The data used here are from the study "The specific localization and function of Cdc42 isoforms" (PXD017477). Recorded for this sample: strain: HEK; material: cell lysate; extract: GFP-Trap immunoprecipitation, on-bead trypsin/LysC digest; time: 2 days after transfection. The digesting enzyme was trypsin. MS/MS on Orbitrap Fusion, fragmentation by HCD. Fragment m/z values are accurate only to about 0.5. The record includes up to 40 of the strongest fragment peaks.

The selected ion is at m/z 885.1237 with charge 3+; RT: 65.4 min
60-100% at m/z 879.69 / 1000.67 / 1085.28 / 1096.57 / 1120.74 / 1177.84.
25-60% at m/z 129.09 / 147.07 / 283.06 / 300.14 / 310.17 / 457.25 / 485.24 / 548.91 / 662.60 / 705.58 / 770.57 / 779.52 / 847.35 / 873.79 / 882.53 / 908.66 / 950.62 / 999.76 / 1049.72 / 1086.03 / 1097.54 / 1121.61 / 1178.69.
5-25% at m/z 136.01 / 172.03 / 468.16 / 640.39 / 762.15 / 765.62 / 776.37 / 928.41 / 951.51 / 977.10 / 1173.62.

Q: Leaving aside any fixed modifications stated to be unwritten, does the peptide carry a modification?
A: None.

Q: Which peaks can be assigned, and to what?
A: 147.07 y1, 310.17 y2, 457.25 y3, 928.41 y8, 1096.57 y10, 548.91 y10^2+, 950.62 y16^2+, 1049.72 y18^2+, 1085.28 y19^2+, 1120.74 y20^2+, 1177.84 y21^2+, 847.35 y23^3+, 172.03 b2, 300.14 b3, 485.24 b5, 662.60 b12^2+, 779.52 b14^2+, 129.09 y1-H2O, 283.06 b3-NH3, 468.16 b5-NH3, 770.57 b14-H2O^2+, 977.10 b19-H2O^2+, 999.76 y9 or y17^2+, 136.01 immonium Y, 1097.54 y10 isotope

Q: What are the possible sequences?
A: NGQNAAVVHRFESFPAGSTLIFYK (very strong, 99%)

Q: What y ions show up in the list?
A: y1, y2, y3, y8, y10, y16, y18, y19, y20, y21 and y23.